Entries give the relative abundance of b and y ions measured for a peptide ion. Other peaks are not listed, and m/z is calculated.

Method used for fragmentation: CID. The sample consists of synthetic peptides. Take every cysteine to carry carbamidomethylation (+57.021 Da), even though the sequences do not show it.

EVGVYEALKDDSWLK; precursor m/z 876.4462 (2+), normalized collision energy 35
260.197 = 53 (y2)
286.140 = 46 (b3)
385.208 = 44 (b4)
446.232 = 68 (y7(2+))
446.276 = 68 (y3)
495.269 = 5 (b9(2+))
533.308 = 651 (y4)
538.293 = 45 (y9(2+))
548.271 = 26 (b5)
610.296 = 15 (b11(2+))
648.335 = 376 (y5)
677.314 = 35 (b6)
684.346 = 409 (y11(2+))
733.880 = 190 (y12(2+))
746.851 = 47 (b13(2+))
748.351 = 104 (b7)
762.391 = 976 (y13(2+))
763.362 = 568 (y6)
803.393 = 37 (b14(2+))
811.925 = 326 (y14(2+))
861.435 = 235 (b8)
891.457 = 532 (y7)
989.530 = 58 (b9)
1004.541 = 523 (y8)
1075.578 = 689 (y9)
1104.557 = 271 (b10)
1204.621 = 640 (y10)
1219.584 = 564 (b11)
1306.616 = 90 (b12)
1367.684 = 999 (y11)
1466.753 = 35 (y12)
1492.695 = 121 (b13)
1523.774 = 101 (y13)
1605.780 = 234 (b14)
1622.842 = 6 (y14)

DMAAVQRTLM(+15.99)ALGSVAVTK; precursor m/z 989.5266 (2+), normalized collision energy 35
318.112 = 3 (b3)
347.229 = 41 (y3)
389.149 = 16 (b4)
418.266 = 68 (y4)
423.258 = 6 (y9(2+))
488.217 = 12 (b5)
493.758 = 10 (b9(2+))
517.334 = 57 (y5)
553.318 = 14 (y11(2+))
567.276 = 24 (b10(2+))
602.794 = 46 (b11(2+))
604.366 = 39 (y6)
616.276 = 13 (b6)
659.336 = 82 (b12(2+))
661.388 = 156 (y7)
681.892 = 23 (y13(2+))
687.847 = 29 (b13(2+))
731.363 = 58 (b14(2+))
772.377 = 67 (b7)
774.472 = 88 (y8)
780.897 = 21 (b15(2+))
795.456 = 44 (y15(2+))
816.416 = 106 (b16(2+))
830.974 = 7 (y16(2+))
845.509 = 118 (y9)
865.950 = 23 (b17(2+))
866.493 = 50 (y17(2+))
873.425 = 31 (b8)
932.013 = 999 (y18(2+))
992.544 = 5 (y10)
1105.629 = 14 (y11)
1133.544 = 127 (b10)
1204.581 = 128 (b11)
1206.676 = 37 (y12)
1317.665 = 159 (b12)
1362.777 = 5 (y13)
1374.687 = 33 (b13)
1461.719 = 34 (b14)
1490.836 = 10 (y14)
1560.787 = 83 (b15)
1589.904 = 8 (y15)
1631.824 = 72 (b16)
1660.941 = 5 (y16)
1730.893 = 84 (b17)
1731.979 = 78 (y17)
1831.940 = 27 (b18)

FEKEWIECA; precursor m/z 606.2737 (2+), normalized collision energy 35
250.086 = 448 (y2)
267.632 = 4 (b4(2+))
277.118 = 183 (b2)
379.128 = 417 (y3)
405.213 = 101 (b3)
417.213 = 3 (b6(2+))
468.218 = 1 (y7(2+))
481.735 = 39 (b7(2+))
492.212 = 262 (y4)
532.740 = 14 (y8(2+))
534.256 = 142 (b4)
561.750 = 553 (b8(2+))
678.292 = 150 (y5)
720.335 = 371 (b5)
807.334 = 114 (y6)
833.419 = 999 (b6)
935.429 = 498 (y7)
962.462 = 704 (b7)
1064.472 = 20 (y8)
1122.492 = 13 (b8)

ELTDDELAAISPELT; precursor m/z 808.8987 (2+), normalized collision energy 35
233.150 = 1 (y2)
243.134 = 4 (b2)
344.182 = 4 (b3)
362.192 = 6 (y3)
459.209 = 37 (b4)
459.245 = 37 (y4)
546.277 = 646 (y5)
574.235 = 3 (b5)
659.361 = 56 (y6)
703.278 = 8 (b6)
730.398 = 104 (y7)
801.435 = 6 (y8)
816.362 = 3 (b7)
887.399 = 115 (b8)
914.519 = 11 (y9)
958.436 = 91 (b9)
1043.562 = 9 (y10)
1071.520 = 999 (b10)
1158.552 = 52 (b11)
1158.589 = 52 (y11)
1255.605 = 1 (b12)
1273.616 = 1 (y12)
1374.663 = 1 (y13)
1384.648 = 9 (b13)
1497.732 = 1 (b14)